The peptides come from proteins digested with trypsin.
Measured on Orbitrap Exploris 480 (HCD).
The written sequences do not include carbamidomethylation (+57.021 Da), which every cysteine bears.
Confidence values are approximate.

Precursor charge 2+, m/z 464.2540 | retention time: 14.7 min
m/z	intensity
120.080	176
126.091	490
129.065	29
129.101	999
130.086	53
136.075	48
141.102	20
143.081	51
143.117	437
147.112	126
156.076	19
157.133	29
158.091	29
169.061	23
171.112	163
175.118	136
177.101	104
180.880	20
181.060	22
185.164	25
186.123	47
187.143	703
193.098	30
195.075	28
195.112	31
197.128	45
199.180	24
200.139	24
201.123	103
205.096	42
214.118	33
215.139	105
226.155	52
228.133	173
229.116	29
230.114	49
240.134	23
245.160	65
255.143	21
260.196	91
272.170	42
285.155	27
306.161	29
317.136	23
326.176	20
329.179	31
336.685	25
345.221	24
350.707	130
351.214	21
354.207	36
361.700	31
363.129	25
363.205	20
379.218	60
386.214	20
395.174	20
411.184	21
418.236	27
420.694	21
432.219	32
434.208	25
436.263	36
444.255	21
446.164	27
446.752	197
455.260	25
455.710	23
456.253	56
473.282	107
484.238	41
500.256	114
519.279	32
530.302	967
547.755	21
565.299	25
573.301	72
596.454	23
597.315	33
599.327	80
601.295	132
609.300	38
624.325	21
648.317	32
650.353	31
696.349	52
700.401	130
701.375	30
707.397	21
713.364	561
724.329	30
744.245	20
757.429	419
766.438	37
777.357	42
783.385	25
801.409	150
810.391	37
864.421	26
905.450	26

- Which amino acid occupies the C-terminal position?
  R = arginine.

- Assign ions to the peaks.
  [(175.118, "y1"), (272.170, "y2"), (386.214, "y3"), (500.256, "y4"), (599.327, "y5"), (713.364, "y6"), (215.139, "b2"), (329.179, "b3"), (158.091, "y1-NH3"), (255.143, "y2-NH3"), (696.349, "y6-NH3"), (197.128, "b2-H2O"), (187.143, "a2")]

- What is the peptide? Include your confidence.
  TINVNNPR
Chance of being right: 99%

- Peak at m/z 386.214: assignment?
  The annotation at m/z 386.214 is y3, which stands for the last 3 residues (NPR), charge 1+.

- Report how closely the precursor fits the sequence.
  The computed m/z is 464.2540; the error is therefore +0.1 ppm.